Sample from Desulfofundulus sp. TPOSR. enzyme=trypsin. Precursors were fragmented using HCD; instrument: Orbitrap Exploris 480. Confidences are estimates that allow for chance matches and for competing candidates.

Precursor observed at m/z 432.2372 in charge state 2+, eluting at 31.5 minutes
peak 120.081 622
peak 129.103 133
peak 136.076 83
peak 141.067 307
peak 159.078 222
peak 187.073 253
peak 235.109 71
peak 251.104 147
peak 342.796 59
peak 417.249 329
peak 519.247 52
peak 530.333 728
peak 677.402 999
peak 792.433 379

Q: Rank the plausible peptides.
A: ADFLREL
Match probability: 0.99

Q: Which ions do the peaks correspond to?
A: 120.081 imm(F), 159.078 a2, 187.073 b2, 417.249 y3, 530.333 y4, 677.402 y5, 792.433 y6